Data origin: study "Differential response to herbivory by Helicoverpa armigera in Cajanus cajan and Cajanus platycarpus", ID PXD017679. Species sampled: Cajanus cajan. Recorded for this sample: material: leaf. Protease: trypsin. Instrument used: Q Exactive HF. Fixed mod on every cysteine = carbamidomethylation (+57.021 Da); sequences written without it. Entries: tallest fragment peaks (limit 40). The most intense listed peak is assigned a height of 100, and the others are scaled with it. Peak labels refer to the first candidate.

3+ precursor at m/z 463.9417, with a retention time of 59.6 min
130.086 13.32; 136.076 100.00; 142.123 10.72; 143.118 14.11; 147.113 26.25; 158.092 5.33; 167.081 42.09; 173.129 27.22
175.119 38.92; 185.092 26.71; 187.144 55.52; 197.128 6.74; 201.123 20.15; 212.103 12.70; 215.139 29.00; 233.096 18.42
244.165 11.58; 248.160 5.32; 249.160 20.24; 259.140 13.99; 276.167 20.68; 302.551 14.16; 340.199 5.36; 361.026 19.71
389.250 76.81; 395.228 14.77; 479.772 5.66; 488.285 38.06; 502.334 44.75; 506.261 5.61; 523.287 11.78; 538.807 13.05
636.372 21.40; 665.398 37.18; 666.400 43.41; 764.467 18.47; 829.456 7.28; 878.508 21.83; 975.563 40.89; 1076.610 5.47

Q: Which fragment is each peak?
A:
- y1-NH3, 130.086
- y1, 147.113
- a2, 173.129
- b2, 201.123
- y2, 248.160
- internal PNK, 340.199
- y3, 395.228
- y8-NH3^2, 479.772
- y8^2, 488.285
- y4-NH3, 506.261
- y4, 523.287
- y9^2, 538.807
- y5, 636.372
- y6, 764.467
- y7, 878.508
- y8, 975.563
- y9, 1076.610

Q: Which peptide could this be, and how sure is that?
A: {"VTLTPNKLQFTK": "almost certain"}